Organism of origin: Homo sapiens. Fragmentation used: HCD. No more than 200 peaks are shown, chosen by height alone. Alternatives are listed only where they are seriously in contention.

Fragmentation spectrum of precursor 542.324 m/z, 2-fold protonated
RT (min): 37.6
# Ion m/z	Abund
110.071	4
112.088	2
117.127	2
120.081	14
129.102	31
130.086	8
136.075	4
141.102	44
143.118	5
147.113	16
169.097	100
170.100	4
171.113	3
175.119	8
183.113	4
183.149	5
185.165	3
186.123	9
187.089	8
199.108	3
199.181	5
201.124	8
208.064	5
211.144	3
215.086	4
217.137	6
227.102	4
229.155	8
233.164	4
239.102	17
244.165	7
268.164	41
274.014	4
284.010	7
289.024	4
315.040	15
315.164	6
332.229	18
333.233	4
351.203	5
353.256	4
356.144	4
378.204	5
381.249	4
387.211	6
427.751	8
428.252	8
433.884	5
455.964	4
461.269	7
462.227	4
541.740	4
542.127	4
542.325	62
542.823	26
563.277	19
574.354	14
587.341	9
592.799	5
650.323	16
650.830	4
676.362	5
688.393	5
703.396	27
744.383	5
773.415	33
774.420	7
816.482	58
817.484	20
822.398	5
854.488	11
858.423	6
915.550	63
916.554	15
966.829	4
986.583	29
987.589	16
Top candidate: PAVLELEGKK, 99%
PTMs: none
Formula: C49H86N12O15
Intensity explained: 65%
Protein: Adenylyl cyclase-associated protein 1 (CAP1, Q01518)
Species: Homo sapiens
Neutral mass: 1082.633 Da
Order taken from the database: G8-K9
Peaks accounted for: 129.102 (y1-H2O) | 130.086 (y1-NH3) | 141.102 (a2) | 143.118 (int. AV-CO) | 147.113 (y1) | 169.097 (b2) | 170.100 (b2 iso1) | 171.113 (int. AV) | 186.123 (int. GK) | 268.164 (b3) | 315.164 (int. EGK) | 332.229 (y3) | 333.233 (y3 iso1) | 353.256 (a4) | 381.249 (b4) | 428.252 (int. LEGK) | 461.269 (y4) | 542.325 (parent(2+)) | 542.823 (parent(2+) iso1) | 574.354 (y5) | 703.396 (y6) | 816.482 (y7) | 817.484 (y7 iso1) | 915.550 (y8) | 916.554 (y8 iso1) | 986.583 (y9) | 987.589 (y9 iso1)